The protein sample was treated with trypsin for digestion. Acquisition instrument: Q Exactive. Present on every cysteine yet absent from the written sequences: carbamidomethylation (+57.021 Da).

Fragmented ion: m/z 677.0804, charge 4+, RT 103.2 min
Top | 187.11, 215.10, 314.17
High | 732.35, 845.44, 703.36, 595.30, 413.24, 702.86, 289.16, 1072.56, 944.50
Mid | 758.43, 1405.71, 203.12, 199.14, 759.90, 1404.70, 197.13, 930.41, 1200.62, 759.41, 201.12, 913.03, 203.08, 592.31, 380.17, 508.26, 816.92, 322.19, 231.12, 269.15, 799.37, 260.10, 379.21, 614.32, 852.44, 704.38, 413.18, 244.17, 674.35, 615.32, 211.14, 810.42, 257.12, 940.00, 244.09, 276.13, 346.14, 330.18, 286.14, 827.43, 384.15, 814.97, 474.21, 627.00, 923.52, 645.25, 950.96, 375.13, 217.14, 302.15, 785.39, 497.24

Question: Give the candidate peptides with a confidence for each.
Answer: DVVVMAGDGGTADIGFQQVLHSWFR, probability 99%

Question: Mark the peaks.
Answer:
a2	187.11
int VV	199.14
int MA	203.08
int VM-28	203.12
b2	215.10
int VM	231.12
int AGD	244.09
int QQ	257.12
int MAG	260.10
int FQ	276.13
int DIG	286.14
int VMA	302.15
b3	314.17
y2	322.19
int VVM	330.18
int MAGD	375.13
b4	413.24
y3	508.26
y9-17^2+	592.31
y4	595.30
b6	615.32
y10^2+	674.35
y11^2+	702.86
y11^2+ isotope	703.36
y5	732.35
y13^2+	816.92
y6-18	827.43
y6	845.44
y14^2+	852.44
y7	944.50
y17-18^2+	950.96
y8	1072.56
y9	1200.62
y11	1404.70
y11 isotope	1405.71

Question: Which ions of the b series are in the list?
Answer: b2, b3, b4 and b6.